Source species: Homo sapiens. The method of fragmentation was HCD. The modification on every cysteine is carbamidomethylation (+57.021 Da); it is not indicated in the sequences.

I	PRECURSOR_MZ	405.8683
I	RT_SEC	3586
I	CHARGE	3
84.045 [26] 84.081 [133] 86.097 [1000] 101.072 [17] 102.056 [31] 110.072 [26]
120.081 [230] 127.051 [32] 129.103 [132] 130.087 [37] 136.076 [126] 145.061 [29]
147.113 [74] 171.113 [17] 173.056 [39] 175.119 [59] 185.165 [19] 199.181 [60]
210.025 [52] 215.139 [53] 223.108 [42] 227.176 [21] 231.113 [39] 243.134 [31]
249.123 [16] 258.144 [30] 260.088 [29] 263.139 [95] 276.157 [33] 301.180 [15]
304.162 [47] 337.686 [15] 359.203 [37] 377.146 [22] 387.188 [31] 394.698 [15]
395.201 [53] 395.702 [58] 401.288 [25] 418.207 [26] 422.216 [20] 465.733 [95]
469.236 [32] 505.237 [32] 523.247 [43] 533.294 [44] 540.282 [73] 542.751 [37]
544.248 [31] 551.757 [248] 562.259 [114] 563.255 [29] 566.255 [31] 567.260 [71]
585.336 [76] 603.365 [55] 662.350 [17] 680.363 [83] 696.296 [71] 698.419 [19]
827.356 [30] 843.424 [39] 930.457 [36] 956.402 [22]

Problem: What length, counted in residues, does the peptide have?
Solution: 10 amino acid residues.

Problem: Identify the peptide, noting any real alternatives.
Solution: IGN(deam)SYFKEEK - 99%

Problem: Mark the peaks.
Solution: [(147.113, "y1+"), (276.157, "y2+"), (533.294, "y4+"), (680.363, "y5+"), (843.424, "y6+"), (422.216, "y6++"), (930.457, "y7+"), (465.733, "y7++"), (523.247, "y8++"), (551.757, "y9++"), (171.113, "b2+"), (129.103, "y1-H2O+"), (130.087, "y1-NH3+"), (387.188, "y3-H2O+"), (662.350, "y5-H2O+"), (542.751, "y9-H2O++"), (258.144, "a3+"), (145.061, "internal GN(deam)-CO"), (173.056, "internal GN(deam)"), (260.088, "internal GN(deam)S"), (84.045, "imm E-H2O"), (84.081, "imm K-NH3"), (86.097, "imm L/I"), (102.056, "imm E"), (120.081, "imm F"), (136.076, "imm Y")]